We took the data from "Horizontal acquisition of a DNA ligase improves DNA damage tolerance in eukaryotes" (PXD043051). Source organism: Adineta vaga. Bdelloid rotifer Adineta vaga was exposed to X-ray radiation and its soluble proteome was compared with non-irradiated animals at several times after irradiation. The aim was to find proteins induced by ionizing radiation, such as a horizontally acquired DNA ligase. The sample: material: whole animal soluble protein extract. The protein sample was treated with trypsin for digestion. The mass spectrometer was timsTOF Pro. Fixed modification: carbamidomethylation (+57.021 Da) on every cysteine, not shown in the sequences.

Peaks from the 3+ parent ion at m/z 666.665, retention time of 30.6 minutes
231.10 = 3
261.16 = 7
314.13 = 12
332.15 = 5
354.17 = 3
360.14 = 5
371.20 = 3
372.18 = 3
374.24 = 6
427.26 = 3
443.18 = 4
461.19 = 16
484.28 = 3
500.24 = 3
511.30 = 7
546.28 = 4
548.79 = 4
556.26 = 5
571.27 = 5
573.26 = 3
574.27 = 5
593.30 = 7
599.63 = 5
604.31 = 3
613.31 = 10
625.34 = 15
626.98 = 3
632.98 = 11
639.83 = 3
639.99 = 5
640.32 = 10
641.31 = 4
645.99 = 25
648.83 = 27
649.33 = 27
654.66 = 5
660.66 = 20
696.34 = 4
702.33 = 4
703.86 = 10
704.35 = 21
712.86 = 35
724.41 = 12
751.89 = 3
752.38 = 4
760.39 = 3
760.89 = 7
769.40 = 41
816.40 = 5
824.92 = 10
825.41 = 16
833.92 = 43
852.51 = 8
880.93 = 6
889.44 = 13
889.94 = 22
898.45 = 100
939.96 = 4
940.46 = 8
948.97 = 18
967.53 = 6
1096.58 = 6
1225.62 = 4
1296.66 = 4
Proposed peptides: {"TTEELQAEEDKVNHINK": 0.50, "TTEELQAEEDKVNHLNK": 0.50}
The I/L forms fit the peaks equally well.
Marked peaks for the leading candidate: 261.16 [y2], 374.24 [y3], 511.30 [y4], 625.34 [y5], 724.41 [y6], 852.51 [y7], 967.53 [y8], 484.28 [y8^2+], 1096.58 [y9], 548.79 [y9^2+], 1225.62 [y10], 613.31 [y10^2+], 1296.66 [y11], 648.83 [y11^2+], 712.86 [y12^2+], 769.40 [y13^2+], 833.92 [y14^2+], 898.45 [y15^2+], 948.97 [y16^2+], 632.98 [y16^3+], 332.15 [b3], 461.19 [b4], 574.27 [b5], 702.33 [b6], 604.31 [y10-H2O^2+], 639.83 [y11-H2O^2+], 640.32 [y11-NH3^2+], 703.86 [y12-H2O^2+], 704.35 [y12-NH3^2+], 760.39 [y13-H2O^2+], 760.89 [y13-NH3^2+], 824.92 [y14-H2O^2+], 825.41 [y14-NH3^2+], 889.44 [y15-H2O^2+], 889.94 [y15-NH3^2+], 939.96 [y16-H2O^2+], 940.46 [y16-NH3^2+], 314.13 [b3-H2O], 443.18 [b4-H2O], 556.26 [b5-H2O], 660.66 [precursor-H2O^3+], 231.10 [internal-TE], 354.17 [internal-EEL-H2O], 360.14 [internal-TEE], 371.20 [internal-ELQ], 372.18 [internal-EEL], 500.24 [internal-EELQ], 649.33 [y11^2+ M+1]